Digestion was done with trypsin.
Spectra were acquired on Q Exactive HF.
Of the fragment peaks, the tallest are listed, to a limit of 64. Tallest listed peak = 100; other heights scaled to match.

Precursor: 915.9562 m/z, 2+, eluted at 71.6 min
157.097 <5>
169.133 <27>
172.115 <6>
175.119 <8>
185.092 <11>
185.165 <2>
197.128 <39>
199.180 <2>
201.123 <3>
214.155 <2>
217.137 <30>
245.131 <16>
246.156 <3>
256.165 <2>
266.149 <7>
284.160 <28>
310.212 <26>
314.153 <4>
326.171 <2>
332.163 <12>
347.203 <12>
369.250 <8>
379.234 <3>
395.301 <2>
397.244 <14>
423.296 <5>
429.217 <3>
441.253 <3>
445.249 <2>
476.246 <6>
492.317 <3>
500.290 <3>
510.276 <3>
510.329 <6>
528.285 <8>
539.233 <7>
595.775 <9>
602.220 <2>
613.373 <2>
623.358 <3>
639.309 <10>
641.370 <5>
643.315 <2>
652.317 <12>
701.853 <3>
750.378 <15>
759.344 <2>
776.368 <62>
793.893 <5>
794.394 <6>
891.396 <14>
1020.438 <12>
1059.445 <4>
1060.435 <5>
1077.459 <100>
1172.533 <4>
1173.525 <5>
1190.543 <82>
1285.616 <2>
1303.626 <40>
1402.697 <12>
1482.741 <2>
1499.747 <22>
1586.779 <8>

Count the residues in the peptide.
Residues: 16.

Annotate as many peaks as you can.
* 1077.459 = y9
* 1190.543 = y10
* 776.368 = y6
* 1303.626 = y11
* 197.128 = PV internal
* 217.137 = a2
* 284.160 = SPV internal
* 169.133 = PV-CO internal
* 310.212 = PVI internal
* 1499.747 = y13
* 245.131 = b2
* 750.378 = y13++
* 397.244 = LSPV internal
* 891.396 = y7
* 347.203 = y3
* 1020.438 = y8
* 332.163 = b3
* 652.317 = y11++
* 1402.697 = y12
* 185.092 = SP internal
* 639.309 = y5
* 595.775 = y10++
* 528.285 = b5
* 1586.779 = y14
* 175.119 = y1
* 266.149 = SPV-H2O internal
* 539.233 = y9++
* 476.246 = y4
* 794.394 = y14++ M+1
* 157.097 = SP-CO internal
* 423.296 = PVIL internal
* 641.370 = b6
* 1060.435 = y9-NH3
* 1173.525 = y10-NH3
* 793.893 = y14++
* 314.153 = b3-H2O
* 1059.445 = y9-H2O
* 1172.533 = y10-H2O
* 500.290 = a5
* 510.276 = b5-H2O
* 201.123 = LS internal
* 429.217 = b4
* 246.156 = y2
* 701.853 = y12++
* 623.358 = b6-H2O
* 1285.616 = y11-H2O
* 759.344 = y6-NH3
* 613.373 = a6
* 643.315 = y11-H2O++

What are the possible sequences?
1) MLSPVILGEDHYETAR	99%

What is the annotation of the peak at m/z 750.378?
The m/z 750.378 peak is y13++, meaning the last 13 residues (PVILGEDHYETAR), charge 2+.

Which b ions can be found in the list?
b2, b3, b4, b5 and b6.

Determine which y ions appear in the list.
y1, y2, y3, y4, y5, y6, y7, y8, y9, y10, y11, y12, y13 and y14.

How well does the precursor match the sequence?
We calculate m/z 915.9564, so the error is -0.2 ppm.